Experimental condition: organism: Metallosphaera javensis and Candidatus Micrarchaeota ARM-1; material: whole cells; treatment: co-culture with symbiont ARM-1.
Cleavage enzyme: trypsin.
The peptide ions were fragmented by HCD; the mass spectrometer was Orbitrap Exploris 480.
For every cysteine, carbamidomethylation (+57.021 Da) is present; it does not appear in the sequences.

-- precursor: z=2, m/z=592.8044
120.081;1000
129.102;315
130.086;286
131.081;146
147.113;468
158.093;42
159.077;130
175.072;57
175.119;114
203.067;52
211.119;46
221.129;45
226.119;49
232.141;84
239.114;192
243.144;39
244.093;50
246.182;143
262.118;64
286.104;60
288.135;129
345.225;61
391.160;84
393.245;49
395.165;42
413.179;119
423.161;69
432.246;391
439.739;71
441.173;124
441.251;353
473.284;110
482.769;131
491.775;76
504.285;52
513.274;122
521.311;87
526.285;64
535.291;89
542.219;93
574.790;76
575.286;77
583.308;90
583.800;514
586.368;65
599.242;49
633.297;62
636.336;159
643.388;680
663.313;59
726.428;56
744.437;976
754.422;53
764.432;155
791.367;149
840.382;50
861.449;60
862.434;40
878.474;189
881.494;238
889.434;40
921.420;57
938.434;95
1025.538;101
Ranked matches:
- DSTHTGIQLGR (0.99)
Modifications: none; Calculated mass: 1183.5945 Da; Error: -0.3 ppm; Bond coverage: 10 of 10; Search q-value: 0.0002; Precursor neutral mass: 1183.594 Da; Order taken from the database: none
Explained peaks:
120.081;1000 (none)
129.102;315 (none)
130.086;286 (none)
131.081;146 (int. TG-CO)
147.113;468 (none)
158.093;42 (y1-NH3)
159.077;130 (int. TG)
175.072;57 (a2)
175.119;114 (y1)
203.067;52 (b2)
211.119;46 (int. TH-CO)
221.129;45 (none)
226.119;49 (none)
232.141;84 (y2)
239.114;192 (int. TH)
243.144;39 (none)
244.093;50 (none)
246.182;143 (none)
262.118;64 (none)
286.104;60 (b3-H2O)
288.135;129 (none)
345.225;61 (y3)
391.160;84 (none)
393.245;49 (none)
395.165;42 (none)
413.179;119 (a4)
423.161;69 (b4-H2O)
432.246;391 (y8-H2O^2)
439.739;71 (none)
441.173;124 (b4)
441.251;353 (y8^2)
473.284;110 (y4)
482.769;131 (y9-H2O^2)
491.775;76 (y9^2)
504.285;52 (none)
513.274;122 (none)
521.311;87 (none)
526.285;64 (y10-H2O^2)
535.291;89 (y10^2)
542.219;93 (b5)
574.790;76 (none)
575.286;77 (none)
583.308;90 (none)
583.800;514 (prec-H2O^2)
586.368;65 (y5)
599.242;49 (b6)
633.297;62 (none)
636.336;159 (none)
643.388;680 (y6)
663.313;59 (none)
726.428;56 (y7-H2O)
744.437;976 (y7)
754.422;53 (none)
764.432;155 (none)
791.367;149 (none)
840.382;50 (b8)
861.449;60 (none)
862.434;40 (none)
878.474;189 (none)
881.494;238 (y8)
889.434;40 (none)
921.420;57 (none)
938.434;95 (none)
1025.538;101 (none)